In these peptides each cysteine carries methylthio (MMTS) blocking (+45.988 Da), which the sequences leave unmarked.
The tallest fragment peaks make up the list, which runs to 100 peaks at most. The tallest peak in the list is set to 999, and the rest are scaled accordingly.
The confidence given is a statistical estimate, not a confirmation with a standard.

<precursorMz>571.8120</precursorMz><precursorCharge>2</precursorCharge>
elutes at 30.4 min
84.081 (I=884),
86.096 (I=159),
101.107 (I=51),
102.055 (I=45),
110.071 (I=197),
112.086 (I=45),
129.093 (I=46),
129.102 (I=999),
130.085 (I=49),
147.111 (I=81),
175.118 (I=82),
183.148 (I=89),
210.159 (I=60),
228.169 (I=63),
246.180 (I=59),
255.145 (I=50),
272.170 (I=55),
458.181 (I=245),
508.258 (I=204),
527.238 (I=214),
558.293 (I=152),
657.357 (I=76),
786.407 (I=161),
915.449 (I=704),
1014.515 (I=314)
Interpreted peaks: y1 175.118, y2 272.170, y5 558.293, y6 657.357, y7 786.407, y8 915.449, y9 1014.515, b2 228.169, y2-NH3 255.145, b2-H2O 210.159, a1 101.107, K-NH3 immonium 84.081, E immonium 102.055, R-NH3 immonium 112.086
Hits:
- KVEEVSQAPR: 99%
Bond coverage: 7 of 9; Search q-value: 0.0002; Source protein: Eukaryotic initiation factor 4F subunit p130 (TIF4632, P39936); Organism: Saccharomyces cerevisiae

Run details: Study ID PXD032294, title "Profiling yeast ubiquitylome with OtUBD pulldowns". The sample originates from Saccharomyces cerevisiae. Sample details: material: whole cell lysate, affinity pulldown eluate; medium: YPD; time: mid-exponential phase. Enzyme: trypsin. Instrument used: Q Exactive.